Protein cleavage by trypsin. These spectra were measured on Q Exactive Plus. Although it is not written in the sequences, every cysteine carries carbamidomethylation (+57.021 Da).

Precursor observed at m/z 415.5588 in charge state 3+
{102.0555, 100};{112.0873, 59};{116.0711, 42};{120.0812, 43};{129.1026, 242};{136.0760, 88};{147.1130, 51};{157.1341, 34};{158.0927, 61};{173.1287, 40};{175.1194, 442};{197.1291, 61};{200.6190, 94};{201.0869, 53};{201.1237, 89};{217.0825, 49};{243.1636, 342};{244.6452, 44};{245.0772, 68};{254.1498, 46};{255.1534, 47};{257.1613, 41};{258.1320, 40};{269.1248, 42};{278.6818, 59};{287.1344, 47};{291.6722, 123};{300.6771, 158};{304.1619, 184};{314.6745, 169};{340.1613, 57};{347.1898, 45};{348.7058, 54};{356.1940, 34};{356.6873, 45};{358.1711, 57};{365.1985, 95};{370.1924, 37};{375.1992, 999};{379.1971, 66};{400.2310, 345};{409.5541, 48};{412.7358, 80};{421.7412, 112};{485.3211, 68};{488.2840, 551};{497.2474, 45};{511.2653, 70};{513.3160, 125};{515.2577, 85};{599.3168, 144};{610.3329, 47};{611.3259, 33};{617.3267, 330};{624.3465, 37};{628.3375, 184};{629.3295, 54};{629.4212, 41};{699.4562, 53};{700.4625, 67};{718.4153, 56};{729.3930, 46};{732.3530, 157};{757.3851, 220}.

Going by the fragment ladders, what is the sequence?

The precursor at m/z 415.5588 with charge 3+ has a neutral mass of 1243.655 Da.

y-ion series, C-terminus onward, starting at 19.018 (water plus a proton):
y1 175.1194: +156.1016 = R
y2 304.1619: +129.0425 = E
y3 375.1992: +71.0373 = A
y4 488.2840: +113.0848 = L/I
y5 617.3267: +129.0427 = E
y6 732.3530: +115.0263 = D
From the last y ion to the whole peptide (MH+): 512.31 = an open gap

Series: b; read from: N-terminus; start: a proton (1.007):
b? 400.2310: +399.2237 = an open gap
b? 513.3160: +113.0850 = L/I
b? 628.3375: +115.0215 = D
b? 757.3851: +129.0476 = E

Sequence with mass gaps: [399.2237]LDELAER. Any L could be I.

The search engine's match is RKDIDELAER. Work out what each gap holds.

- RKD: calculated 399.223, observed 399.2237
Its calculated mass is 1243.652 Da, and the precursor gives 1243.655.

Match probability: 99%
Peak annotations: {"imm E": 102.0555, "imm R-NH3": 112.0873, "y1-NH3": 158.0927, "y1": 175.1194, "b3(2+)": 200.6190, "internal AE": 201.0869, "internal DE-CO": 217.0825, "y4(2+)": 244.6452, "internal DE": 245.0772, "b4(2+)": 257.1613, "y2-NH3": 287.1344, "y2": 304.1619, "b5(2+)": 314.6745, "y3-NH3": 358.1711, "b6-H2O(2+)": 370.1924, "y3": 375.1992, "b6(2+)": 379.1971, "b3": 400.2310, "p-H2O(3+)": 409.5541, "a4": 485.3211, "y4": 488.2840, "b4": 513.3160, "y5-H2O": 599.3168, "b5-H2O": 610.3329, "y5": 617.3267, "b5": 628.3375, "a6": 729.3930, "y6": 732.3530, "b6": 757.3851}